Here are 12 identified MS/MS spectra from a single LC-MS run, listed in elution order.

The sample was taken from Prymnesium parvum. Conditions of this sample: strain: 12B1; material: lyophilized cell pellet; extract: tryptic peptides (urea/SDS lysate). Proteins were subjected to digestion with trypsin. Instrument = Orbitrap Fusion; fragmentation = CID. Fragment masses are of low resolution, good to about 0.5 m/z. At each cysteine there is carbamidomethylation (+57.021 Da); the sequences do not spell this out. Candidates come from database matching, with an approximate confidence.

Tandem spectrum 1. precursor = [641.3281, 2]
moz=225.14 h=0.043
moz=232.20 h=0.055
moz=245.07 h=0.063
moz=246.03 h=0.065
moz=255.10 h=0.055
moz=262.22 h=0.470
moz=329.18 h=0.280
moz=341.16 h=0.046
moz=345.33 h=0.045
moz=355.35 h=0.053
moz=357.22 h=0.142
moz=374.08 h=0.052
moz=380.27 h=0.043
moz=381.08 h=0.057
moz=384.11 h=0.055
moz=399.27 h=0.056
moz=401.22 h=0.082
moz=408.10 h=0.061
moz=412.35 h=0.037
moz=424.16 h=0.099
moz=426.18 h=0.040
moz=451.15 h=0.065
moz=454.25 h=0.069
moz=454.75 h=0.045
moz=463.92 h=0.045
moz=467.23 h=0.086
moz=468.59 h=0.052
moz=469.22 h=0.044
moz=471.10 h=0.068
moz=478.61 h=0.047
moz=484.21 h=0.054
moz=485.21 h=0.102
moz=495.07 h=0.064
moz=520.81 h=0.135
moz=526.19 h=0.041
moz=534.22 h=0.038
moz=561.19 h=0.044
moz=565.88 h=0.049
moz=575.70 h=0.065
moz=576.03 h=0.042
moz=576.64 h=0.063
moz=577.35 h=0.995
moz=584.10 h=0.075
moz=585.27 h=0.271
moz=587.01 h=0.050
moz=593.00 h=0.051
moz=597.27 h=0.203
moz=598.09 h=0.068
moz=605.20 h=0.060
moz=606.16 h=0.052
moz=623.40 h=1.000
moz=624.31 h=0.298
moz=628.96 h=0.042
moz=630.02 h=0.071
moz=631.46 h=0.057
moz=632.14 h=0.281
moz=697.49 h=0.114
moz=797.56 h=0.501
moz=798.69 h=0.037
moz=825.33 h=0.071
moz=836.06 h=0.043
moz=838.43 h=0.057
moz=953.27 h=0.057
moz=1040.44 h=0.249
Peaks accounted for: [(225.14, "b2-NH3"), (232.20, "y2"), (329.18, "y3 or a3"), (357.22, "b3"), (467.23, "b4-H2O"), (485.21, "b4"), (520.81, "y9²⁺"), (585.27, "y5"), (632.14, "p-H2O²⁺"), (697.49, "b6"), (797.56, "y7"), (798.69, "y7 isotope"), (825.33, "b7"), (1040.44, "y9")]
Peptide: IQDQPDQKPGR, 99%
Molecular formula: C53H88N18O19
Bond coverage: 6 of 10
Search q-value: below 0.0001
Source protein: LOV domain-containing protein (AB1Y20_009768, A0AB34K2J2)
Observed mass: 1280.642 Da

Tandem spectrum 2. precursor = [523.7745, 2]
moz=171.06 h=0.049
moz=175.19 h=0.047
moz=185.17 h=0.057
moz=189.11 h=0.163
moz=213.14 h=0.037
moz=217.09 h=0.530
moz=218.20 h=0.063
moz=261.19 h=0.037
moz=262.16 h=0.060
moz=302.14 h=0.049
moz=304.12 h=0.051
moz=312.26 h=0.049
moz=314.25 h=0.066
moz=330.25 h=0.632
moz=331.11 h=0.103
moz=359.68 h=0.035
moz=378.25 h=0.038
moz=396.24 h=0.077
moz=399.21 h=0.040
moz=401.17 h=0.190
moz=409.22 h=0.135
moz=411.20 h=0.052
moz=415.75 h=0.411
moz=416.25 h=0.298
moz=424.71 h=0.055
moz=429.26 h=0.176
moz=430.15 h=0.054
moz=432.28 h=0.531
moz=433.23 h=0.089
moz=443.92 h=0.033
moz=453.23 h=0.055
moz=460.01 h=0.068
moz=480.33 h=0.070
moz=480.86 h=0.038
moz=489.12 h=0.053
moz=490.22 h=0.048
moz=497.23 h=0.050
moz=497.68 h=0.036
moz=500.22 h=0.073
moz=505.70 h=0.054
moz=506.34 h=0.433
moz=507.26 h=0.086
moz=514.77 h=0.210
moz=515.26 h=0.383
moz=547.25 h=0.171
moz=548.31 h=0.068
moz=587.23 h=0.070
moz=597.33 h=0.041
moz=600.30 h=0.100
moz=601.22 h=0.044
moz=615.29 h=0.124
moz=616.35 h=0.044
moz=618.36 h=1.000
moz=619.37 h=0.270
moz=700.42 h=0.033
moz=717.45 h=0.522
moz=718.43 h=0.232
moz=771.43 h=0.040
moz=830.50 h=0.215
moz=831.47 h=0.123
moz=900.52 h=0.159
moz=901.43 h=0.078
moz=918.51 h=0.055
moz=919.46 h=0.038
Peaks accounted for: [(189.11, "a2"), (217.09, "b2"), (302.14, "a3"), (312.26, "b3-H2O"), (330.25, "b3"), (411.20, "b4-H2O"), (415.75, "y7²⁺"), (429.26, "b4"), (430.15, "b4 isotope"), (432.28, "y3"), (433.23, "y3 isotope"), (480.33, "y8²⁺"), (500.22, "b5"), (515.26, "p-H2O²⁺"), (547.25, "y4"), (548.31, "y4 isotope"), (597.33, "b6-H2O"), (600.30, "y5-H2O"), (615.29, "b6"), (616.35, "b6 isotope"), (618.36, "y5"), (619.37, "y5 isotope"), (700.42, "y6-NH3"), (717.45, "y6"), (718.43, "y6 isotope"), (771.43, "b7"), (830.50, "y7"), (831.47, "y7 isotope"), (900.52, "b8"), (901.43, "b8 isotope")]
Peptide: SELVADREK, 99%
Molecular formula: C43H75N13O17
Bond coverage: 8 of 8
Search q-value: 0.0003
Source protein: Uncharacterized protein (AB1Y20_013468, A0AB34IIT3)
Observed mass: 1045.534 Da

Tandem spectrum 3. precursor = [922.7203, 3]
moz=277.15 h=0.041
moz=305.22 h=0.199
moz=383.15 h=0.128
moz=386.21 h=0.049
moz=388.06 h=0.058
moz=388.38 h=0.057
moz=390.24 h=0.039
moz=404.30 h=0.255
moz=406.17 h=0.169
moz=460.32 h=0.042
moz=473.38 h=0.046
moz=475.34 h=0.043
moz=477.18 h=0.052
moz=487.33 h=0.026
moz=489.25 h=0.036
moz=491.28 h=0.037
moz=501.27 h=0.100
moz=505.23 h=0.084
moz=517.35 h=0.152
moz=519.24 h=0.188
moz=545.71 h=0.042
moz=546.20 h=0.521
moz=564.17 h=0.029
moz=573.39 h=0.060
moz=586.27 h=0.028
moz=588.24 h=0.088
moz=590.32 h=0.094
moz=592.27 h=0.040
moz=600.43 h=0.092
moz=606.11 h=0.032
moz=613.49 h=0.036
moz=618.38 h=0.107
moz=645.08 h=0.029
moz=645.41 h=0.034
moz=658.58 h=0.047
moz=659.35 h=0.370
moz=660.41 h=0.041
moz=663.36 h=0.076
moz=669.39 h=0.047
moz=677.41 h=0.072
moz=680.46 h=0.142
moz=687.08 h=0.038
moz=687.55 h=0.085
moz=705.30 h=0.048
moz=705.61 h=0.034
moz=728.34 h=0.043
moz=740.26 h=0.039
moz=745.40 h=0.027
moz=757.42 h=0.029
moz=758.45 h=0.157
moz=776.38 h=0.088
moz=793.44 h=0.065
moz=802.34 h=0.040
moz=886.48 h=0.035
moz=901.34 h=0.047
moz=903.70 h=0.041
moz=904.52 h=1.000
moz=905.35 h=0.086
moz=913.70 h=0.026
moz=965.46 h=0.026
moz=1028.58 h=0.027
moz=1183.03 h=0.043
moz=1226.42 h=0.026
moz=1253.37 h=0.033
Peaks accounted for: [(473.38, "y5"), (519.24, "y11²⁺"), (613.49, "b6"), (745.40, "y8"), (802.34, "y9"), (901.34, "b17²⁺"), (965.46, "y10"), (1028.58, "b10"), (1183.03, "b23²⁺")]
Peptide: LAQNEGQDGDEGEEEEAYGSANASAPK, 90%
Molecular formula: C111H168N32O51
Bond coverage: 8 of 26
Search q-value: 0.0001
Source protein: Protein MON2 homolog (AB1Y20_007511, A0AB34IZ11)
Observed mass: 2765.139 Da

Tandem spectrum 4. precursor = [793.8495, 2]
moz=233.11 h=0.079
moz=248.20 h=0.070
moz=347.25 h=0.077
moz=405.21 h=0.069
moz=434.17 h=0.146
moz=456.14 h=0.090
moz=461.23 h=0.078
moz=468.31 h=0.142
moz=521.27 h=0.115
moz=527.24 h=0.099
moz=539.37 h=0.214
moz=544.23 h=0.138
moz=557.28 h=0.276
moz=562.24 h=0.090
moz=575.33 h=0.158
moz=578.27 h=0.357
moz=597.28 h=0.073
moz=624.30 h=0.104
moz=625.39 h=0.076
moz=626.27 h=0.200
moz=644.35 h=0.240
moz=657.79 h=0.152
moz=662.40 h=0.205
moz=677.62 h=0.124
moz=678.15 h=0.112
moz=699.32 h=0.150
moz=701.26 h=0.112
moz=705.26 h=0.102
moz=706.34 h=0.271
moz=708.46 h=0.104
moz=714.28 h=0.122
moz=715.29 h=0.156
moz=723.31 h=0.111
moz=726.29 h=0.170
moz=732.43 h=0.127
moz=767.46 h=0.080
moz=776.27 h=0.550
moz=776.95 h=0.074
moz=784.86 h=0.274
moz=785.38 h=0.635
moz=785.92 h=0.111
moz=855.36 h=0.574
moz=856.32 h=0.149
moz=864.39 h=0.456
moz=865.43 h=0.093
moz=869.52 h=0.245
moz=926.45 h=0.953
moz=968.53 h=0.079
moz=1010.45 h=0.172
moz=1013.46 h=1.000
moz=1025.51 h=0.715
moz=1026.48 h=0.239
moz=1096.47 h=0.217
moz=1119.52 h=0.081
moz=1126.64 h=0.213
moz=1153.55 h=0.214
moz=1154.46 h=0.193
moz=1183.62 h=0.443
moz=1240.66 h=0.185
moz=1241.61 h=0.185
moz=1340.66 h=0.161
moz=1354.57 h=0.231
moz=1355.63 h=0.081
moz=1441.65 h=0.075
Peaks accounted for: [(233.11, "b2"), (347.25, "b3"), (434.17, "b4"), (468.31, "y4"), (544.23, "b6-H2O"), (562.24, "b6"), (597.28, "y5"), (714.28, "b8-H2O"), (715.29, "b8-NH3"), (726.29, "y6"), (732.43, "b8"), (784.86, "p-H2O²⁺"), (855.36, "y7"), (856.32, "y7 isotope"), (968.53, "y8"), (1025.51, "y9"), (1026.48, "y9 isotope"), (1096.47, "y10"), (1119.52, "b11"), (1153.55, "y11"), (1154.46, "y11 isotope"), (1240.66, "y12"), (1354.57, "y13"), (1355.63, "y13 isotope")]
Peptide: TMNSGAGIEEESFSK, 99%
Molecular formula: C65H103N17O27S
Bond coverage: 10 of 14
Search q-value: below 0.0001
Source protein: EF-hand domain-containing protein (AB1Y20_017600, A0AB34JNV8)
Observed mass: 1585.684 Da

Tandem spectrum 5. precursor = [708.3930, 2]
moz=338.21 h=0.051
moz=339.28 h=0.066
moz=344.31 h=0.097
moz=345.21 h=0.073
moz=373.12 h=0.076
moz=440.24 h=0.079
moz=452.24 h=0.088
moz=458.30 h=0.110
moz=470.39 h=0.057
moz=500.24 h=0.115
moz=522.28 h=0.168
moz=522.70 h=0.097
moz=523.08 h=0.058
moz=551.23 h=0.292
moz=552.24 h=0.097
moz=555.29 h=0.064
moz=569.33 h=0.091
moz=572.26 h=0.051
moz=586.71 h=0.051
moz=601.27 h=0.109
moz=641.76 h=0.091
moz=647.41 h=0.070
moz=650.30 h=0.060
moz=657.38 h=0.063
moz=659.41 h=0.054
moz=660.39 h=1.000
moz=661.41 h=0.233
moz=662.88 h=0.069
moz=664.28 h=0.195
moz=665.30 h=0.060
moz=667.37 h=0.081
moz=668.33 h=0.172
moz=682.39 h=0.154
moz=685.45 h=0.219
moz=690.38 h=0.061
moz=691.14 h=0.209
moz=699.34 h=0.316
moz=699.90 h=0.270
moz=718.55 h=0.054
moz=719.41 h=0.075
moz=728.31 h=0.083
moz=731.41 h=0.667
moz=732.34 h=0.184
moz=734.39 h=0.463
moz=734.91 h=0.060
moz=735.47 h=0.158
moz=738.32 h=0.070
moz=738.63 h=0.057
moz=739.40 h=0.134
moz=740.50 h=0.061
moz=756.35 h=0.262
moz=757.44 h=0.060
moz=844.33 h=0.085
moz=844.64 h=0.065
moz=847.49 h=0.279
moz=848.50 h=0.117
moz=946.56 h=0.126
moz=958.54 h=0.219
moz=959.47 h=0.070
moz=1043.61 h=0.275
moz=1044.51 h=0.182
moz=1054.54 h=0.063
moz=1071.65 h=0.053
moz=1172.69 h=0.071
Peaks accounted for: [(345.21, "b4"), (440.24, "b5-H2O"), (458.30, "b5"), (555.29, "b6-NH3"), (572.26, "b6"), (657.38, "a7"), (660.39, "y6"), (661.41, "y6 isotope"), (667.37, "b7-H2O"), (668.33, "b7-NH3"), (685.45, "b7"), (699.34, "p-H2O²⁺"), (731.41, "y7"), (732.34, "y7 isotope"), (739.40, "b8-NH3"), (740.50, "b8-NH3 isotope"), (756.35, "b8"), (757.44, "b8 isotope"), (844.64, "y8"), (958.54, "y9"), (959.47, "y9 isotope"), (1054.54, "y10-NH3"), (1071.65, "y10")]
Peptide: VTGSLNLAPTSTVR, 90%
Molecular formula: C60H106N18O21
Bond coverage: 5 of 13
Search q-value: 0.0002
Source protein: Endoplasmic reticulum vesicle transporter C-terminal domain-containing protein (AB1Y20_010665, A0AB34IP82)
Observed mass: 1414.771 Da

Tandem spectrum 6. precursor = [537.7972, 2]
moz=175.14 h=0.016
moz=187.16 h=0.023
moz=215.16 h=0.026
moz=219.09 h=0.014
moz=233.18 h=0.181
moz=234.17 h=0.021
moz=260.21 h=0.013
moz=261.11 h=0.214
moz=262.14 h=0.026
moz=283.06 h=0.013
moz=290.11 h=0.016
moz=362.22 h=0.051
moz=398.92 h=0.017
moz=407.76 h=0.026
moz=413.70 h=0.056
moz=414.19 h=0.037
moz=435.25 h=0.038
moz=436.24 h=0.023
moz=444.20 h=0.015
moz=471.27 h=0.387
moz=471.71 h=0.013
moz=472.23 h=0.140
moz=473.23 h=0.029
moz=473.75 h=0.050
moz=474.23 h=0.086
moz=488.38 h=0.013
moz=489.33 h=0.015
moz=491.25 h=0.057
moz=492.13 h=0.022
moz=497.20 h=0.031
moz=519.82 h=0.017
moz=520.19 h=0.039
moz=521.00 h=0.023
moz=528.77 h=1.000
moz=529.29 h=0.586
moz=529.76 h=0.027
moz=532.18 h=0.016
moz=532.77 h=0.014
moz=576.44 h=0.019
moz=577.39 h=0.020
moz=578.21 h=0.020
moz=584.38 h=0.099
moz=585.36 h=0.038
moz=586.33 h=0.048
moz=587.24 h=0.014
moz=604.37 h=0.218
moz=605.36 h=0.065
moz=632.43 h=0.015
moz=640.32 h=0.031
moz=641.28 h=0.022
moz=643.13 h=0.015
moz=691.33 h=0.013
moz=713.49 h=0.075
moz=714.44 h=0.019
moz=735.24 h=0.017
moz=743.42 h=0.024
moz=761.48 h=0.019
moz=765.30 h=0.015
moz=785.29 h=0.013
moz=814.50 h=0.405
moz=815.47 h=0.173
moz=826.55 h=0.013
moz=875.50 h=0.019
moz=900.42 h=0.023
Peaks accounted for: [(233.18, "a2"), (261.11, "b2"), (362.22, "b3"), (407.76, "y7²⁺"), (471.27, "y4"), (474.23, "b4-NH3"), (491.25, "b4"), (492.13, "b4 isotope"), (528.77, "p-H2O²⁺"), (584.38, "y5"), (585.36, "y5 isotope"), (586.33, "b5-H2O"), (587.24, "b5-H2O isotope"), (604.37, "b5"), (605.36, "b5 isotope"), (713.49, "y6"), (714.44, "y6 isotope"), (814.50, "y7"), (815.47, "y7 isotope"), (900.42, "b8")]
Peptide: IFTELPQAR, 99%
Molecular formula: C49H79N13O14
Bond coverage: 5 of 8
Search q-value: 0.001
Source protein: Tyrosine--tRNA ligase (AB1Y20_001405, A0AB34K7N4)
Observed mass: 1073.580 Da

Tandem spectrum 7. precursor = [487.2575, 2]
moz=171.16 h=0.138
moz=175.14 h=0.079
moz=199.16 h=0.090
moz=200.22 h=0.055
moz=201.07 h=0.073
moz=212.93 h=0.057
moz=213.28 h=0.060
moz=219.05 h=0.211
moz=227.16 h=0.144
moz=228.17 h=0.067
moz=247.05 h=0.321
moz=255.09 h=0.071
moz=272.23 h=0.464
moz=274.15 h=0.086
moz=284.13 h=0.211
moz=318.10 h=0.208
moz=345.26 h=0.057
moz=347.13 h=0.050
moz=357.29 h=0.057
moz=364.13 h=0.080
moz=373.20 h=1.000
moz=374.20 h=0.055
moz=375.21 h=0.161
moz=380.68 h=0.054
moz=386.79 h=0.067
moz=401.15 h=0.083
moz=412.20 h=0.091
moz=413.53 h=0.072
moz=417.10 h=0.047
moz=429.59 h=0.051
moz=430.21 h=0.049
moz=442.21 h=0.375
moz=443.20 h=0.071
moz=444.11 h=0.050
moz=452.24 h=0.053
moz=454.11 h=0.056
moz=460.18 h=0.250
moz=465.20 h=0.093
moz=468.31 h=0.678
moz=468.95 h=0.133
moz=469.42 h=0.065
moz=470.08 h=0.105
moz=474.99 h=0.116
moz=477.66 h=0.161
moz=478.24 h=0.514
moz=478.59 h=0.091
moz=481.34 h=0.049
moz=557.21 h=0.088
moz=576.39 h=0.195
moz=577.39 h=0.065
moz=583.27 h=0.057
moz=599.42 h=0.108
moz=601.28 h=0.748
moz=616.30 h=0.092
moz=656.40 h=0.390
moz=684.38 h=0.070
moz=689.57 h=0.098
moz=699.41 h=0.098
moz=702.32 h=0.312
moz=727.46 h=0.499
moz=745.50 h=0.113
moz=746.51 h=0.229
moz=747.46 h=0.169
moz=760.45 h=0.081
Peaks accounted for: [(175.14, "y1"), (219.05, "a2"), (247.05, "b2"), (255.09, "y2-NH3"), (272.23, "y2"), (318.10, "b3"), (347.13, "a4"), (373.20, "y3"), (374.20, "y3 isotope"), (375.21, "b4"), (460.18, "a5"), (478.24, "p-H2O²⁺"), (583.27, "b6-H2O"), (599.42, "y5"), (601.28, "b6"), (656.40, "y6"), (684.38, "b7-H2O"), (702.32, "b7"), (727.46, "y7")]
Peptide: DMAGLLTPR, 99%
Molecular formula: C41H72N12O13S
Bond coverage: 6 of 8
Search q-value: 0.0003
Source protein: pyruvate carboxylase (AB1Y20_022075, A0AB34JG84)
Observed mass: 972.500 Da

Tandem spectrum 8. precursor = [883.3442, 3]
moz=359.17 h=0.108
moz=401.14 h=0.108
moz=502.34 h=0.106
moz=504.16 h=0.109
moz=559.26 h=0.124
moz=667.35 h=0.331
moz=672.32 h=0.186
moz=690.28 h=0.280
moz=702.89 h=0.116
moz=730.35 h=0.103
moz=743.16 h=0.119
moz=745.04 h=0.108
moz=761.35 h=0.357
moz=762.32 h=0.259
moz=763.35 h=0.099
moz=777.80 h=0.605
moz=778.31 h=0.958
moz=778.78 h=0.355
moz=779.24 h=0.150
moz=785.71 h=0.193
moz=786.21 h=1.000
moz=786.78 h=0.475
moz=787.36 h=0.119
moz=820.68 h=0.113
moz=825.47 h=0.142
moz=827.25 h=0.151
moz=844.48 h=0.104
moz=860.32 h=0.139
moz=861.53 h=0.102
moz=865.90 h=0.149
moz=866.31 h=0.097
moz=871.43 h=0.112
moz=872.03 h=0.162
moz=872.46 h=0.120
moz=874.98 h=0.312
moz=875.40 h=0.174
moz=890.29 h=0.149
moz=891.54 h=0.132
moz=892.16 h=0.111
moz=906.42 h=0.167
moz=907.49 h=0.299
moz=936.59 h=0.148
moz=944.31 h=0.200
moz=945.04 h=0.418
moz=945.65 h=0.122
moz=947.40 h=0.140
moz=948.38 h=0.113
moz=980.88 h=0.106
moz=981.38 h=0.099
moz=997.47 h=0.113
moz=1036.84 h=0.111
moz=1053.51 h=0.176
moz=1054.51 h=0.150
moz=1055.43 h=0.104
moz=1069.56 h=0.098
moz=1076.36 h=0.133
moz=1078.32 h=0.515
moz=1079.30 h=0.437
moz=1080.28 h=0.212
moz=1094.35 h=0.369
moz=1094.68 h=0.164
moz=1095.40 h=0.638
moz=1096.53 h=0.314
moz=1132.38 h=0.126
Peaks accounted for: [(359.17, "a4"), (504.16, "y4"), (559.26, "b6"), (667.35, "y5"), (690.28, "b7"), (761.35, "b8"), (778.31, "y13²⁺"), (875.40, "b17²⁺"), (890.29, "b9"), (944.31, "y16²⁺"), (947.40, "b10"), (1053.51, "y9"), (1054.51, "y9 isotope"), (1076.36, "b11-H2O"), (1094.35, "b11")]
Peptide: ASPMGDMAEGM[+15.9949]PDCEGPTMYDLEK, 90%
Molecular formula: C107H166N26O42S5
Bond coverage: 10 of 23
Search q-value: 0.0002
Source protein: Uncharacterized protein (AB1Y20_000961, A0AB34KAM7)
Observed mass: 2647.011 Da

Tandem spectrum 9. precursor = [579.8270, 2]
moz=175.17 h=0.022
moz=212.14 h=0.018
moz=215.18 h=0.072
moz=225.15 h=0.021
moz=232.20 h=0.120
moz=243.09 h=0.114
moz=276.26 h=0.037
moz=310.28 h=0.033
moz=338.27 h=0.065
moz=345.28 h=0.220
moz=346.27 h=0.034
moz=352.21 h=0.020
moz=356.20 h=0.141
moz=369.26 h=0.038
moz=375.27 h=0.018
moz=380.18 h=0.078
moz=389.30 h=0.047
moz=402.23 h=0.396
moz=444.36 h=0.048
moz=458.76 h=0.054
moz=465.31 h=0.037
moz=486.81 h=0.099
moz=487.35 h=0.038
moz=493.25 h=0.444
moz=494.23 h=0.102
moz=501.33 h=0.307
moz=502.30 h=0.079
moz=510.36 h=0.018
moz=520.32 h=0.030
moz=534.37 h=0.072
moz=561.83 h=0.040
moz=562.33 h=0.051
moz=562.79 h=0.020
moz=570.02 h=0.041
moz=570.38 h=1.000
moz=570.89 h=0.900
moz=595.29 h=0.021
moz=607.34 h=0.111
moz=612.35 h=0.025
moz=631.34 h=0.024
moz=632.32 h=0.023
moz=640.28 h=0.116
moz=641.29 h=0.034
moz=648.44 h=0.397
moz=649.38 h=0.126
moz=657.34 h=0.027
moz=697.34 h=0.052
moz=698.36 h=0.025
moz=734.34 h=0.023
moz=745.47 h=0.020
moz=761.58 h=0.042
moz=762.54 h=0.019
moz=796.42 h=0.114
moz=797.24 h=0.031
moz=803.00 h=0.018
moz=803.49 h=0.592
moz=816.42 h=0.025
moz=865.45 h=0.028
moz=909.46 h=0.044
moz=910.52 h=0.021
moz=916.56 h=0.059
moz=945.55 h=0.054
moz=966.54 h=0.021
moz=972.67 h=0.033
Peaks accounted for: [(175.17, "y1"), (215.18, "a2"), (225.15, "b2-H2O"), (243.09, "b2"), (276.26, "y2"), (338.27, "b3-H2O"), (356.20, "b3"), (389.30, "y3"), (402.23, "y7²⁺"), (458.76, "y8²⁺"), (520.32, "y4"), (534.37, "b5-H2O"), (570.38, "p-H2O²⁺"), (607.34, "y5"), (803.49, "y7"), (865.45, "b8-H2O"), (916.56, "y8"), (966.54, "b9-H2O")]
Peptide: EIIPVSMLTR, 99%
Molecular formula: C51H91N13O15S
Bond coverage: 7 of 9
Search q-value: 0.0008
Source protein: Proteasome subunit alpha type (AB1Y20_021481, A0AB34JLN7)
Observed mass: 1157.639 Da

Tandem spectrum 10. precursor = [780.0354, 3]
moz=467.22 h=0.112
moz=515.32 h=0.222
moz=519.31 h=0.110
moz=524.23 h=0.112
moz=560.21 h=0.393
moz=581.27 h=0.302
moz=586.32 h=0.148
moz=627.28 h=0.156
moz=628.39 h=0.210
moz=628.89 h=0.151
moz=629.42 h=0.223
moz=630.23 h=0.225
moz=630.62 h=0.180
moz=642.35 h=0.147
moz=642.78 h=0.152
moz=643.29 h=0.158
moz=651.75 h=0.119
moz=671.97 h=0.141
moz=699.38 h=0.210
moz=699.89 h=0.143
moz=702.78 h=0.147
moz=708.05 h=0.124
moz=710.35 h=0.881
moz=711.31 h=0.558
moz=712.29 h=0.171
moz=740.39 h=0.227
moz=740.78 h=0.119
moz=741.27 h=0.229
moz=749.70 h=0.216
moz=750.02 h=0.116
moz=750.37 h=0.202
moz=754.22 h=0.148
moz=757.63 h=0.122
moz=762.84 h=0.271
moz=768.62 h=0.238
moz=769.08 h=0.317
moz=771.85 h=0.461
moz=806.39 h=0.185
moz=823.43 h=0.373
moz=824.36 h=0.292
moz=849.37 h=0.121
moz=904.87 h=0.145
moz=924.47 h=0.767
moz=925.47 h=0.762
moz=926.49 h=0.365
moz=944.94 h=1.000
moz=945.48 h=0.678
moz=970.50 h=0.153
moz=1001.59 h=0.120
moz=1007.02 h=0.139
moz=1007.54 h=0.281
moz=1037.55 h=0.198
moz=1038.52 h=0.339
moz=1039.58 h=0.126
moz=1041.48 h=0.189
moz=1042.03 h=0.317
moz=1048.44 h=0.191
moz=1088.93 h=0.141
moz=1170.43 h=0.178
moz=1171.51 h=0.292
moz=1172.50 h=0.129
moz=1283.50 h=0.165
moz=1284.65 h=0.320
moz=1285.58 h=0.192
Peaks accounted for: [(467.22, "y3"), (519.31, "y8²⁺"), (581.27, "y4"), (642.35, "b12-H2O²⁺"), (651.75, "y16³⁺ or b12²⁺"), (708.05, "b13²⁺"), (710.35, "y5"), (754.22, "y12²⁺"), (823.43, "y6"), (924.47, "y7"), (945.48, "b9"), (1037.55, "y8")]
Peptide: EQGATDDDLKDIITIENYER, 99%
Molecular formula: C98H156N26O40
Bond coverage: 8 of 19
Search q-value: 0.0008
Source protein: peptidylprolyl isomerase (AB1Y20_015325, A0AB34K159)
Observed mass: 2337.084 Da

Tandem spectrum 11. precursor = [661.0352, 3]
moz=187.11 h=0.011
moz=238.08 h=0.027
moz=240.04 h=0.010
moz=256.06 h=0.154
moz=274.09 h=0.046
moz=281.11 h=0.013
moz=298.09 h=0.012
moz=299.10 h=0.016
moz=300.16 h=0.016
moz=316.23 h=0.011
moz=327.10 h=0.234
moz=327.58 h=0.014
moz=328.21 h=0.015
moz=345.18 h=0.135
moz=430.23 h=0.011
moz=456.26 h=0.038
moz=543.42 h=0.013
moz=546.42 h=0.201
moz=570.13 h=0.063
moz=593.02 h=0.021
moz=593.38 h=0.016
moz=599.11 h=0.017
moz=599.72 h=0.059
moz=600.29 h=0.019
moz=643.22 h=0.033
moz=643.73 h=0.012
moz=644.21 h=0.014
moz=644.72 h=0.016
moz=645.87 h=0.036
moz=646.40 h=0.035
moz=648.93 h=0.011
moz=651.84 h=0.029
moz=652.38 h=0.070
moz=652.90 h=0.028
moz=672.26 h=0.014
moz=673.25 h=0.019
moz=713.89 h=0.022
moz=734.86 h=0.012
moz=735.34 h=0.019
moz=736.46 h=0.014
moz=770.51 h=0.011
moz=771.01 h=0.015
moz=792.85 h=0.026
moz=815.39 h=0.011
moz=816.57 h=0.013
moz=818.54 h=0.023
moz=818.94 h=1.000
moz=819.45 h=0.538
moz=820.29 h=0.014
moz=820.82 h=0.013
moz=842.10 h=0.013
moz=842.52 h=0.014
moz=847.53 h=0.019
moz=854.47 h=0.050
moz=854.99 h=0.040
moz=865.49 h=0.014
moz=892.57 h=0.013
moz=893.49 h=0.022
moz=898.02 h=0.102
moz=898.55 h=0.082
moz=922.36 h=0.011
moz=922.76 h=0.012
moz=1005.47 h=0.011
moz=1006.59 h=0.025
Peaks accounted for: [(256.06, "b3-H2O"), (274.09, "b3"), (327.10, "b4-H2O"), (345.18, "b4"), (546.42, "y15³⁺"), (570.13, "y16³⁺"), (713.89, "y13²⁺"), (818.94, "y15²⁺"), (854.47, "y16²⁺"), (898.02, "y17²⁺")]
Peptide: DASAPLIDPSVVIKPSPFK, 90%
Molecular formula: C92H149N21O27
Bond coverage: 4 of 18
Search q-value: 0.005
Source protein: Fimbrin (AB1Y20_003342, A0AB34JAL3)
Observed mass: 1980.084 Da

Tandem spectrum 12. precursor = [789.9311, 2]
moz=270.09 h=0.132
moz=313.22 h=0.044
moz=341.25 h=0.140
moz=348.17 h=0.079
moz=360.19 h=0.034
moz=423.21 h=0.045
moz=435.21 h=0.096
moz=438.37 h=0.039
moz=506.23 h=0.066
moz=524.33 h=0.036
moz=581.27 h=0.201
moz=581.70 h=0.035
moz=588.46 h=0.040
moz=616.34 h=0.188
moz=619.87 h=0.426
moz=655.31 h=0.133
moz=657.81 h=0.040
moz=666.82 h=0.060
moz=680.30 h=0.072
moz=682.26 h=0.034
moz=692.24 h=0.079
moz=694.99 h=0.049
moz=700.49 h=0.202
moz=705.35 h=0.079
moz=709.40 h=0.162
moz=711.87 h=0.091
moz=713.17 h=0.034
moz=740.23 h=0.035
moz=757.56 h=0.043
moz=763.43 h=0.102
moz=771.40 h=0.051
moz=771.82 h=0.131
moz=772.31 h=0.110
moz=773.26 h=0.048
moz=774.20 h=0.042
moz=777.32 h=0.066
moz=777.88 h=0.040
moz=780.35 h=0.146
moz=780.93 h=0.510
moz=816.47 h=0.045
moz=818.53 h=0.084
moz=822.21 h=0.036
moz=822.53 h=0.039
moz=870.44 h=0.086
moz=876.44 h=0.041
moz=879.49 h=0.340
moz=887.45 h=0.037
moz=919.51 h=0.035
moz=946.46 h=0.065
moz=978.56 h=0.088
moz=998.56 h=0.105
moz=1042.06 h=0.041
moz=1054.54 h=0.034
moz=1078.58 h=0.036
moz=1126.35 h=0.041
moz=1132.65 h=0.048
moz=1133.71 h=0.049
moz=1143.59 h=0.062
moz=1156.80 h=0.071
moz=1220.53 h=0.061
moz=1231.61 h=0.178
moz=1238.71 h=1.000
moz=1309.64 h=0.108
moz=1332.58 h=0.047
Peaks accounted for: [(270.09, "b3"), (313.22, "a4"), (341.25, "b4"), (423.21, "y3"), (438.37, "b5"), (506.23, "y4-H2O"), (524.33, "y4"), (581.27, "y5"), (619.87, "y11²⁺"), (655.31, "y12²⁺"), (700.49, "b7"), (709.40, "y6"), (711.87, "y13²⁺"), (757.56, "b8"), (780.93, "p-H2O²⁺"), (822.53, "y7"), (870.44, "b9"), (879.49, "y8"), (978.56, "y9"), (998.56, "b10"), (1156.80, "b12"), (1238.71, "y11"), (1309.64, "y12")]
Peptide: GVLAPYVGLQGTFTR, 99%
Molecular formula: C73H115N19O20
Bond coverage: 11 of 14
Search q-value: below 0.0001
Source protein: Uncharacterized protein (AB1Y20_016147, A0AB34K288)
Observed mass: 1577.848 Da